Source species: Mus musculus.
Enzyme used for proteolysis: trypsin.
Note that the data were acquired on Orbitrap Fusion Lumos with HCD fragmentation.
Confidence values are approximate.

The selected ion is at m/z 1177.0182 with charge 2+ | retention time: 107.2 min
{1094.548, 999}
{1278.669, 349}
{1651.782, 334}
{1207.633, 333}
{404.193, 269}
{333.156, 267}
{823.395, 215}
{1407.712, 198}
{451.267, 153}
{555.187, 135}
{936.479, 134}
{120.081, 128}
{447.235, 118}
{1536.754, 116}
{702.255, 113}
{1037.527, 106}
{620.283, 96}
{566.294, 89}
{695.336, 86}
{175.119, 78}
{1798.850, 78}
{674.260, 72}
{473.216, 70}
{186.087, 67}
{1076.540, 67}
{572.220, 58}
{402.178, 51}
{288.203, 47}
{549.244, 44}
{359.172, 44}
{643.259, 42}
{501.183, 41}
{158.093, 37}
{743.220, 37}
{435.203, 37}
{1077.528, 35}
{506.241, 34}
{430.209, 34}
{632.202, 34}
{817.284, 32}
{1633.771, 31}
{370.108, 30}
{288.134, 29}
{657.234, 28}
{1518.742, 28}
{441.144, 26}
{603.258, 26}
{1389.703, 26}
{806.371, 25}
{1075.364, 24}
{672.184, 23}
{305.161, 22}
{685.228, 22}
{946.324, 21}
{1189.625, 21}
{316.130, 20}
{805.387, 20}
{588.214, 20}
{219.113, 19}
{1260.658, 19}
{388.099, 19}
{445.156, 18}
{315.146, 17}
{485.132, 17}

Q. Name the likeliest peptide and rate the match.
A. NAFAC(+47.98)FDEEAIGTIQEDYLR (strong, 90%)

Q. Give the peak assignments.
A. [(175.119, "y1"), (288.203, "y2"), (451.267, "y3"), (566.294, "y4"), (695.336, "y5"), (823.395, "y6"), (936.479, "y7"), (1037.527, "y8"), (1094.548, "y9"), (1207.633, "y10"), (1278.669, "y11"), (1407.712, "y12"), (1536.754, "y13"), (1651.782, "y14"), (1798.850, "y15"), (186.087, "b2"), (333.156, "b3"), (404.193, "b4"), (555.187, "b5"), (702.255, "b6"), (817.284, "b7"), (946.324, "b8"), (1075.364, "b9"), (805.387, "y6-H2O"), (806.371, "y6-NH3"), (1076.540, "y9-H2O"), (1077.528, "y9-NH3"), (1189.625, "y10-H2O"), (1260.658, "y11-H2O"), (1389.703, "y12-H2O"), (1518.742, "y13-H2O"), (1633.771, "y14-H2O"), (315.146, "b3-H2O"), (316.130, "b3-NH3"), (685.228, "b6-NH3"), (158.093, "a2"), (305.161, "a3"), (674.260, "a6"), (219.113, "AF internal"), (370.108, "FAC(+47.98) internal"), (441.144, "AFAC(+47.98) internal"), (445.156, "DEEA internal"), (485.132, "AC(+47.98)FD internal"), (120.081, "imm F")]

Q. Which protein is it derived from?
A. Myosin, light chain 12A, regulatory, non-sarcomeric (Myl12a, Q6ZWQ9), residues 105 to 124 (not unique: other genes encoding it, 3).

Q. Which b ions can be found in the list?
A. b2, b3, b4, b5, b6, b7, b8 and b9.